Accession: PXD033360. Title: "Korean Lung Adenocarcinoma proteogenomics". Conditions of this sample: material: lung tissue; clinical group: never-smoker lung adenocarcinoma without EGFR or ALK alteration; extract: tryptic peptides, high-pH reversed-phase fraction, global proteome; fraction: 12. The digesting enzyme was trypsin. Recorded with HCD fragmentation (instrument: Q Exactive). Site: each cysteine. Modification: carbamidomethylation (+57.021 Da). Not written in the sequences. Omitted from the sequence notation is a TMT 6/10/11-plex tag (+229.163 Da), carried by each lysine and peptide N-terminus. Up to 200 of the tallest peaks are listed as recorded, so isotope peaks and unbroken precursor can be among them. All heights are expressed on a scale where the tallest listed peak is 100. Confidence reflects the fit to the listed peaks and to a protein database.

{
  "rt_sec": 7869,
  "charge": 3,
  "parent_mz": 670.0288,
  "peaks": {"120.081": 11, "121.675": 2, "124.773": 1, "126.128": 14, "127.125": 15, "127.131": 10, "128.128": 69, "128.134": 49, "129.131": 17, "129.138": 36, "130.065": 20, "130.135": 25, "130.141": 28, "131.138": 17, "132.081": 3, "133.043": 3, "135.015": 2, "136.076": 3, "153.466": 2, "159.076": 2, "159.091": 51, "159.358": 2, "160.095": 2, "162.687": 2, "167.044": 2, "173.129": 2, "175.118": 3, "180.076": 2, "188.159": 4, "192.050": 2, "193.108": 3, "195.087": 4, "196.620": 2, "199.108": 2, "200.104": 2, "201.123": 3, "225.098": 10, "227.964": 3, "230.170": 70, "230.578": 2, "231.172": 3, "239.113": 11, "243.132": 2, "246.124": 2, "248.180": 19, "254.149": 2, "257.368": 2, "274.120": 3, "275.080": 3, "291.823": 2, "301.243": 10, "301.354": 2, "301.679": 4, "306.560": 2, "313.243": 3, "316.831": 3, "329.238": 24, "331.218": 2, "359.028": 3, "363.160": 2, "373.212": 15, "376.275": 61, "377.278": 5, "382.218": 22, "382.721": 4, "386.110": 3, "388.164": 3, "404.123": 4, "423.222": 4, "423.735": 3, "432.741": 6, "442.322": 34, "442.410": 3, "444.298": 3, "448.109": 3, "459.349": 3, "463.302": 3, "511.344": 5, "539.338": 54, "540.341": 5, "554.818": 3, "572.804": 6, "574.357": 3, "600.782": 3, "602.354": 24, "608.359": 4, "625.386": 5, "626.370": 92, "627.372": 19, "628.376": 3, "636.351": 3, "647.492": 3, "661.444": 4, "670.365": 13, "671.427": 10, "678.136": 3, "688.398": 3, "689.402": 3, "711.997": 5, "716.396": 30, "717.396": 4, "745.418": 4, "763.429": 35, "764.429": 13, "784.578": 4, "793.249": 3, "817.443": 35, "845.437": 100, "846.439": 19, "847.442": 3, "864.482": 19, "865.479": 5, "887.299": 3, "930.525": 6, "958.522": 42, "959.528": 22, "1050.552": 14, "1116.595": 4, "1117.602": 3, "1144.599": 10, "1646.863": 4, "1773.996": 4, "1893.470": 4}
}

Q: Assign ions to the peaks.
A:
ion	m/z
b5	845.437
y3	626.370
intact tag	230.170
reporter ion	128.128
y1	376.275
y2	539.338
W immonium	159.091
reporter ion	128.134
b6	958.522
reporter ion	129.138
a5	817.443
y4	763.429
b2	442.322
b4	716.396
reporter ion	130.141
reporter ion	130.135
b1	329.238
b3	602.354
b6 13C	959.528
y4++	382.218
y3 13C	627.372
b5 13C	846.439
y5	864.482
reporter ion	131.138
reporter ion	129.131
y4-H2O++	373.212
reporter ion	127.125
y6	1050.552
reporter ion	126.128
y4 13C	764.429
internal-TH	239.113
a1	301.243
reporter ion	127.131
b7	1144.599
internal-HS	225.098
a6	930.525
y5++	432.741
y2 13C	540.341
y5 13C	865.479
y1 13C	377.278
y4++ 13C	382.721
y3-H2O	608.359
b4 13C	717.396
internal-CNE	404.123
y4-H2O	745.418
internal-CNE-H2O	386.110
y5-H2O++	423.735
a4	688.398
internal-CN	275.080
b5 13C2	847.442
internal-LCN	388.164
intact tag 13C	231.172
Y immonium	136.076
a3	574.357
y3 13C2	628.376
C(cam) immonium	133.043
internal-LC	274.120
W immonium 13C	160.095
internal-EI	243.132

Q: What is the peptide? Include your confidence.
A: VLCNEIWTHSYK
How sure: 0.99
Other candidates: none

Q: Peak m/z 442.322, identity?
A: m/z 442.322 corresponds to b2, i.e. the first 2 residues (VL), charge 1+.